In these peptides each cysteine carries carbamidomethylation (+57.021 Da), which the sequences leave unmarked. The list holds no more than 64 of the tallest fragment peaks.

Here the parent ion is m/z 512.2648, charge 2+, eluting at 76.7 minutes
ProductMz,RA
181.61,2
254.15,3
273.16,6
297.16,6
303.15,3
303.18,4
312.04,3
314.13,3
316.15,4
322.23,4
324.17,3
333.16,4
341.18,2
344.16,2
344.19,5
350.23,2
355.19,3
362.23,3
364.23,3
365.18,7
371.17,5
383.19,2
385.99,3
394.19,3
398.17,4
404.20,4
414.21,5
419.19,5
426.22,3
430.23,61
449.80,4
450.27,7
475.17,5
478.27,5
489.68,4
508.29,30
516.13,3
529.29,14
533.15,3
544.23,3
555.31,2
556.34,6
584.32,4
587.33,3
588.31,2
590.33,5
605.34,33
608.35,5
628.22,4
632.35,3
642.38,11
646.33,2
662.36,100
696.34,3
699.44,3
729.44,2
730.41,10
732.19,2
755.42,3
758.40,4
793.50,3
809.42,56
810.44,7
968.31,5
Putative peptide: DVFGPFSVR
Confidence in the match: very high
Modifications: none
Chemical formula: C48H70N12O13
Explained intensity: 46%
Bond coverage: 4 of 8
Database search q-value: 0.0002
Neutral mass: 1022.515 Da
Annotation:
662.36 y6
809.42 y7
605.34 y5
508.29 y4
419.19 b4
344.19 y3-NH3
303.18 y5++
587.33 y5-H2O
344.16 b3-H2O
588.31 y5-NH3

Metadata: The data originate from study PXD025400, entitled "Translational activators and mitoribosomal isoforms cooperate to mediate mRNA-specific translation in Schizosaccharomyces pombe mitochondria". Taxonomy: Schizosaccharomyces pombe 927. Sample details: material: mitochondria; extract: anti-cMyc immunoprecipitate. Proteolysis was carried out with trypsin. Instrument = timsTOF Pro.